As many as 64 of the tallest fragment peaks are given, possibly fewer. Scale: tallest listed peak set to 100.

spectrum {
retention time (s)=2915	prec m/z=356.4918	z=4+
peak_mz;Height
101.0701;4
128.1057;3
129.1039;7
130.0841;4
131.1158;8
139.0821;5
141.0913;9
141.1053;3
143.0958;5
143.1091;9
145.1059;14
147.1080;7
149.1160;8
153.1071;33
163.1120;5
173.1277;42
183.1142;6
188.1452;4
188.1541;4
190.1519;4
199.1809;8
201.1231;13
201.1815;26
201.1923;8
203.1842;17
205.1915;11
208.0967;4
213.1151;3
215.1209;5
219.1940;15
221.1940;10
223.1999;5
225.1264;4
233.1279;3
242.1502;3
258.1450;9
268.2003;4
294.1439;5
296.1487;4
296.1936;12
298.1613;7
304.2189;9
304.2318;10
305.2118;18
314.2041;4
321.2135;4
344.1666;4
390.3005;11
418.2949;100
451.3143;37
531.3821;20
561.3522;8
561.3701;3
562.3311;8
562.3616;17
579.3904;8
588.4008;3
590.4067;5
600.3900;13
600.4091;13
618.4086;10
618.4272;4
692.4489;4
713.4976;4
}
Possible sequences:
1. (itraq8)-LLSLLQK(itraq8) (speculative)
2. (itraq8)-LISILQK(itraq8) (speculative)
3. (itraq8)-LISIIQK(itraq8) (speculative)
Observed mass: 1421.938 Da
Marked peaks, assuming the first: [(451.3143, "y1"), (692.4489, "y3"), (418.2949, "b1"), (531.3821, "b2"), (618.4086, "b3"), (600.3900, "b3-H2O"), (390.3005, "a1"), (590.4067, "a3"), (296.1936, "int. LSL-H2O"), (314.2041, "int. LSL"), (101.0701, "Imm-Q"), (305.2118, "cleaved tag")]

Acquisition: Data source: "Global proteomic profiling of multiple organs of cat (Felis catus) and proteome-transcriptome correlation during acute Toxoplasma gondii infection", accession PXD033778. The biological source of the sample is Felis catus. The sample: time: 7 days post-infection. Enzyme used for proteolysis: trypsin. Acquisition instrument: TripleTOF 5600.